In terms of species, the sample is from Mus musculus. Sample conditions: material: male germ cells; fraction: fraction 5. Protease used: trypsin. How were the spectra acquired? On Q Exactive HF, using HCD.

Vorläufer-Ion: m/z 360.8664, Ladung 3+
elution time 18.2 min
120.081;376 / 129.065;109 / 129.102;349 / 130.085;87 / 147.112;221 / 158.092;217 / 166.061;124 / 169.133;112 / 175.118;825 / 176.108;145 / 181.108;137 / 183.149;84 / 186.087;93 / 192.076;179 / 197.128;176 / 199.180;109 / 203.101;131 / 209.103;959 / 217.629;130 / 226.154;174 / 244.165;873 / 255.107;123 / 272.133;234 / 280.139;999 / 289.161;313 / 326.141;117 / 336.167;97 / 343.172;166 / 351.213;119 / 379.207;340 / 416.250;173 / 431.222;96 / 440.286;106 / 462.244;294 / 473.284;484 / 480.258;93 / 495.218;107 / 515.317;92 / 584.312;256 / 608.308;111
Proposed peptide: AHAVTQLANR
Confidence in the match: 99%
Modifications: none
Elemental formula: C45H77N17O14
Mass error: -5.7 ppm
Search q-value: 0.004
Organism: Mus musculus
Measured neutral mass: 1079.577 Da
Specificity: one end was not made by the enzyme
Stretches of unproven order: A1-H2, L7-A8
Peak labels:
y1-NH3	158.092
y1	175.118
a2	181.108
internal AN	186.087
b2	209.103
y2-NH3	272.133
b3	280.139
y2	289.161
y3-NH3	343.172
a4	351.213
b4	379.207
b5-H2O	462.244
y4	473.284
b5	480.258
y5-NH3	584.312
b6	608.308